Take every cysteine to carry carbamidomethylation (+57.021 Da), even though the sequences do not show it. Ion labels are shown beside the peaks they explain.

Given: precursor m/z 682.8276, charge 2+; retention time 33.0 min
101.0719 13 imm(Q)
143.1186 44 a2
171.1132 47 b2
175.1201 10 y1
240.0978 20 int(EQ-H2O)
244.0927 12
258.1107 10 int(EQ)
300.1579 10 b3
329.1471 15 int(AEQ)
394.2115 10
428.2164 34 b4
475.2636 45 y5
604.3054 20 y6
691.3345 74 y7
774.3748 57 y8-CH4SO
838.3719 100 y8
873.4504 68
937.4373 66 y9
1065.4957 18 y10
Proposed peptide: VAEQVM[Oxidation]SESGGVR (99%)
Modifications: oxidation on M6; Monoisotopic mass: 1363.6402 Da; Error: +0.3 ppm; Explained intensity: 87%; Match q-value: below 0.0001; Measured neutral mass: 1363.641 Da

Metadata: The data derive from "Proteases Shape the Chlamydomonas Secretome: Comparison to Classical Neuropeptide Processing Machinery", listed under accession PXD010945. Species of origin: Chlamydomonas reinhardtii. The sample: material: soluble secretome of mating gametes; extract: SDS-PAGE gel slice, tryptic digest. The sample was digested using trypsin. Measurements were performed with Orbitrap Fusion as the instrument.